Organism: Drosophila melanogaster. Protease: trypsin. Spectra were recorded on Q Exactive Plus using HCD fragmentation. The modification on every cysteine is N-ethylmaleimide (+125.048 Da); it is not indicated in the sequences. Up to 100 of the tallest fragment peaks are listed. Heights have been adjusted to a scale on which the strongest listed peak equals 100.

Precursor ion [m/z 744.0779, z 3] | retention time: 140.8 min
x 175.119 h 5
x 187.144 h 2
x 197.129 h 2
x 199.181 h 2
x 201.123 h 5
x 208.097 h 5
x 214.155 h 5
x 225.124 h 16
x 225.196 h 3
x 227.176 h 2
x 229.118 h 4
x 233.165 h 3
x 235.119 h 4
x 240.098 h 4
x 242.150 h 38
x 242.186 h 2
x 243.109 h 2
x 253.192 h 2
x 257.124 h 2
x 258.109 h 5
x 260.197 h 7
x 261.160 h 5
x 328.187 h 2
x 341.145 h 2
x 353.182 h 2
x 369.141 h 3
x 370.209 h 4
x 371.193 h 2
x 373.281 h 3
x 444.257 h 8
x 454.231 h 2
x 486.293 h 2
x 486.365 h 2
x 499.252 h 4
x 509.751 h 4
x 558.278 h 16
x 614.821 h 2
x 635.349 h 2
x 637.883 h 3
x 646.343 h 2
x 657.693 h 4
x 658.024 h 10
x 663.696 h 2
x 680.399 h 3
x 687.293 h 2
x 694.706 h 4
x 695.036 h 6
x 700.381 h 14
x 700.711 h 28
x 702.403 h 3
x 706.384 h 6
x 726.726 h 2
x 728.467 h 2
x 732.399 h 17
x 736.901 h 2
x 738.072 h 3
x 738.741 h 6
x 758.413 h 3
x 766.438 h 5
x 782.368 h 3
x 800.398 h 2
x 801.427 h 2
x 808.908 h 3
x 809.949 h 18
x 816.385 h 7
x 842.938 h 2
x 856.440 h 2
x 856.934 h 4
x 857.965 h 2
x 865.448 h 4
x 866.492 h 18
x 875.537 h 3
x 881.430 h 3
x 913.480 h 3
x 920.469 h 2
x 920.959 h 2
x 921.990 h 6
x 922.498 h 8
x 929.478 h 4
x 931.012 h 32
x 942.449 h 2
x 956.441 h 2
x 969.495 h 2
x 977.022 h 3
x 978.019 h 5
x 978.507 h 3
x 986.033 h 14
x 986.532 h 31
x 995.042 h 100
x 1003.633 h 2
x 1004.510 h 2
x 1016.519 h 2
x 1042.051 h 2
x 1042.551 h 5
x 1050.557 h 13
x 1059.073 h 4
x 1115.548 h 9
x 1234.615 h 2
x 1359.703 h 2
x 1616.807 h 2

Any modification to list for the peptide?
No modification to report.

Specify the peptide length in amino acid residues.
Length: 18 residues.

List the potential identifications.
LQQELSQERDKFNQLLLK (confidence 0.99)

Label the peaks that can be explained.
187.144 (y3++) | 199.181 (int(LL-CO)) | 201.123 (int(LS)) | 214.155 (a2) | 225.124 (b2-NH3) | 227.176 (int(LL)) | 240.098 (int(QE-H2O)) | 242.150 (b2) | 242.186 (y2-H2O) | 243.109 (int(NQ)) | 257.124 (int(QQ)) | 258.109 (int(QE)) | 260.197 (y2) | 353.182 (b3-NH3) | 370.209 (b3) | 371.193 (int(QEL)) | 373.281 (y3) | 486.365 (y4) | 499.252 (b4) | 637.883 (y10++) | 663.696 (y16+++) | 702.403 (y11++) | 706.384 (y17+++) | 728.467 (y6) | 738.072 (precursor-H2O+++) | 766.438 (y12++) | 800.398 (b13-NH3++) | 808.908 (b13++) | 809.949 (y13++) | 866.492 (y14++) | 875.537 (y7) | 920.469 (b15-H2O++) | 920.959 (b15-NH3++) | 922.498 (y15-NH3++) | 929.478 (b15++) | 931.012 (y15++) | 977.022 (b16-H2O++) | 986.532 (y16-NH3++) | 995.042 (y16++) | 1003.633 (y8) | 1050.557 (y17-NH3++) | 1059.073 (y17++) | 1616.807 (b13)